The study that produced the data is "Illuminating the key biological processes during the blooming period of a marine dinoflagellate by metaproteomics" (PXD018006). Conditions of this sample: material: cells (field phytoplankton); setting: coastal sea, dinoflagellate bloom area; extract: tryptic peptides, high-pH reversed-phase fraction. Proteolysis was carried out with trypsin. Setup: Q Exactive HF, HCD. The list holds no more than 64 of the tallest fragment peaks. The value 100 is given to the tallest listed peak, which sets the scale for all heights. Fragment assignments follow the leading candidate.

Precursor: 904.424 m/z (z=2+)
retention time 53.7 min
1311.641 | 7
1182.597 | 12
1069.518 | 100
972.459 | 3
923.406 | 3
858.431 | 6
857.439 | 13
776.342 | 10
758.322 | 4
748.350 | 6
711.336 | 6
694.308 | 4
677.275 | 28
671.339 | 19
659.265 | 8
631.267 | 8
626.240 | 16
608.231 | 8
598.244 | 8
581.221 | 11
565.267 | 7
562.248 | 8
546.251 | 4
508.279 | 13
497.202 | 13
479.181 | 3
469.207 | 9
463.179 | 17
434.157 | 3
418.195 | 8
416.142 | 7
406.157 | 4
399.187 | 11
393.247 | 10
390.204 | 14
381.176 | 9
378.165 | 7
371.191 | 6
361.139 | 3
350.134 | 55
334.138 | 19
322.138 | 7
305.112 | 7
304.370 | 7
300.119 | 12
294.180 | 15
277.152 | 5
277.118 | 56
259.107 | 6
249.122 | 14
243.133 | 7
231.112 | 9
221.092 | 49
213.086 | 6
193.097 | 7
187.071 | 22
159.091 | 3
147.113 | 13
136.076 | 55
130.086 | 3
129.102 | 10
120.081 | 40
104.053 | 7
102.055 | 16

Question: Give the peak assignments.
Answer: 147.113 y1 +K; 294.180 y2 +F; 393.247 y3 +V; 508.279 y4 +D; 671.339 y5 +Y; 857.439 y7 +SV; 972.459 y8 +D; 1069.518 y9 +P; 1182.597 y10 +I; 1311.641 y11 +E; 221.092 b2 +YG; 350.134 b3 +E; 497.202 b4 +F; 626.240 b5 +E; 129.102 y1-H2O; 130.086 y1-NH3; 277.152 y2-NH3; 608.231 b5-H2O; 193.097 a2; 322.138 a3; 469.207 a4; 187.071 GE internal; 213.086 PD internal; 243.133 EI internal; 249.122 EF-CO internal; 259.107 EF-H2O internal; 277.118 EF internal; 300.119 PDS internal; 334.138 GEF internal; 378.165 VYD internal; 390.204 FEI internal; 399.187 PDSV internal; 406.157 EFE internal; 463.179 GEFE internal; 562.248 PDSVY internal; 677.275 PDSVYD internal; 102.055 Imm-E; 120.081 Imm-F; 136.076 Imm-Y

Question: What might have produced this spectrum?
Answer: YGEFEIPDSVYDVFK
Reliability: very strong, 99%

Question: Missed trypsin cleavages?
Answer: No.

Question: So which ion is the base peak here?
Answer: Identity of m/z 1069.518: y9 - the last 9 residues (PDSVYDVFK), charge 1+.

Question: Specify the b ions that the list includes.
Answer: b2, b3, b4 and b5.

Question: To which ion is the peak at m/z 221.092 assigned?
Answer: At m/z 221.092: b2, corresponding to the first 2 residues (YG), charge 1+.